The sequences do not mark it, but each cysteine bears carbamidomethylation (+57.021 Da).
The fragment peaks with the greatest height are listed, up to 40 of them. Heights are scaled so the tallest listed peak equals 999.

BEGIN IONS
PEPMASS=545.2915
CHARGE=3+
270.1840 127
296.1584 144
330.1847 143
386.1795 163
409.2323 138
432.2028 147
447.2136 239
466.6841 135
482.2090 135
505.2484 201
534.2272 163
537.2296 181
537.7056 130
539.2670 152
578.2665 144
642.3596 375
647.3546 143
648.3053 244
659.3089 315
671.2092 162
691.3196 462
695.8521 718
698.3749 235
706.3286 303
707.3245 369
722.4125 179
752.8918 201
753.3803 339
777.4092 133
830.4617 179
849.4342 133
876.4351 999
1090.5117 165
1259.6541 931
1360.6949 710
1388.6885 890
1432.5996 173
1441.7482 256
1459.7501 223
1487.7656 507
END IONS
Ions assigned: 386.1795 = b3 +RDN | 691.3196 = b6 +FTG | 1259.6541 = b11 | 1388.6885 = b12 +E | 1487.7656 = b13 +V | 1459.7501 = y13-H2O | 1360.6949 = a12
What it could be:
* RDNFTGLALRDEVK: fairly high, 90%
Modified residues: none; Chemical formula: C70H116N22O23; Theoretical neutral mass: 1632.8584 Da; Precursor error: -3.5 ppm; Cleavages seen: 5 of 13; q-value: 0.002; Order taken from the database: R1-N3, F4-G6, L7-D11

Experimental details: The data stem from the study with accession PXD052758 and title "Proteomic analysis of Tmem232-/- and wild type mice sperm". Source species: Mus musculus. Recorded for this sample: material: sperm from caudal epididymis; time: 8 weeks old; multiplexed genotypes: Tmem232 knockout and wild type. Digest: trypsin. Mass spectrometer used: timsTOF Pro. The peak lists were processed by MaxQuant, which moves fragments of known charge to their 1+ m/z.